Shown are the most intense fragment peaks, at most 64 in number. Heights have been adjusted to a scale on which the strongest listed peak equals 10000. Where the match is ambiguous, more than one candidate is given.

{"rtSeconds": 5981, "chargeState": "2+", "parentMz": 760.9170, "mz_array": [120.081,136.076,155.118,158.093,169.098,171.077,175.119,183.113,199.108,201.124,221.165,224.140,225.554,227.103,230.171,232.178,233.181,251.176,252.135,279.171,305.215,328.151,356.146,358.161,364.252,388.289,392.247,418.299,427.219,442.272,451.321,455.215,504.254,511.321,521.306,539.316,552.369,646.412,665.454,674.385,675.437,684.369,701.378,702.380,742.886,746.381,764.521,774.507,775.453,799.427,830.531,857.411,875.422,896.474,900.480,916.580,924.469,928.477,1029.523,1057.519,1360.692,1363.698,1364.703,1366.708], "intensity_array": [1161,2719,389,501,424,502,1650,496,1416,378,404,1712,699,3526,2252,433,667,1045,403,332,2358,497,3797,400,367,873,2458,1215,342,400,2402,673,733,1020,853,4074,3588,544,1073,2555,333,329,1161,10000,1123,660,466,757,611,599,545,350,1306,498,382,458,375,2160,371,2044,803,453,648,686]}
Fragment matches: 175.119 [y1+ +R] | 504.254 [y4+ +NSQ] | 746.381 [y6+ +LE] | 875.422 [y7+ +E] | 418.299 [b1+ +(+304.21)-L] | 646.412 [b3+ +ID] | 775.453 [b4+ +E] | 158.093 [y1-NH3+] | 857.411 [y7-H2O+] | 305.215 [cleaved tag]
Likeliest peptide: (+304.21)-LIDELENSQR
Confidence: 0.90
Error: +1.8 ppm; Explained intensity: 13%; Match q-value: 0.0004; Species: Rattus norvegicus; Observed mass: 1519.819 Da; Order not fixed by the main ion series: I2-D3, L5-E6, N7-Q9

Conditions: The biological source of the sample is Rattus norvegicus. Proteolysis: trypsin. Mass spectrometer Orbitrap Fusion, fragmentation HCD.